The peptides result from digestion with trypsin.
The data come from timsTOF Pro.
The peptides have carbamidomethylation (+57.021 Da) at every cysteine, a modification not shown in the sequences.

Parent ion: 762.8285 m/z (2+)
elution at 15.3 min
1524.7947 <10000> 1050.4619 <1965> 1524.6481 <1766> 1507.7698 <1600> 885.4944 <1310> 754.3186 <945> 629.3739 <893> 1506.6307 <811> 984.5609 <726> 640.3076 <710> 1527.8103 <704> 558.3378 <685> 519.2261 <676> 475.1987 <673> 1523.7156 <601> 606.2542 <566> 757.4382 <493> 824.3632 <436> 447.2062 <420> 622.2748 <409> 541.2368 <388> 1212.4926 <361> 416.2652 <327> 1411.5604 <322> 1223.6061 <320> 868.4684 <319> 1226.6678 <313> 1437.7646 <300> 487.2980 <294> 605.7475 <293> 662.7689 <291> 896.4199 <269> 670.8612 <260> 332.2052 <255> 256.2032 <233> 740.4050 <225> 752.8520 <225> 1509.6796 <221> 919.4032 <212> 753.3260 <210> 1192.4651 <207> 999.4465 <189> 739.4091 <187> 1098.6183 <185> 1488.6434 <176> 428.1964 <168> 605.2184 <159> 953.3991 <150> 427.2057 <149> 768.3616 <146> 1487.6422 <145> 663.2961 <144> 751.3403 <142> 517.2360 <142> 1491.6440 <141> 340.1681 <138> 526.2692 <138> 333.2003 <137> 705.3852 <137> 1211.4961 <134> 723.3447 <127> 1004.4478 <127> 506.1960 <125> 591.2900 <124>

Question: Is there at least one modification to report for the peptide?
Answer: None to report.

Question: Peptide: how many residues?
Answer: The peptide is 13 residues long.

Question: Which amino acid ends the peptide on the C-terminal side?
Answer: Lysine, K.

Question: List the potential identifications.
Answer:
1. LSNCPEAFSPDCK: 0.99

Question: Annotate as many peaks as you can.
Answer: 447.21 a4; 475.20 b4; 519.23 y4; 605.75 y10++; 606.25 y5; 662.77 y11++; 753.33 y6; 754.32 parent-NH3++; 824.36 y7; 919.40 b8; 953.40 y8; 1050.46 y9; 1192.47 y10-H2O; 1411.56 y12; 1524.65 parent
Looks chimeric with: SPNQNVQQAAAGALR, charge 2, m/z 762.90; its peaks: 416.27 y4; 487.30 y5; 541.24 b5; 558.34 y6; 629.37 y7; 640.31 b6; 757.44 y8; 768.36 b7; 885.49 y9; 896.42 b8; 984.56 y10; 1226.67 y12; 1437.76 y14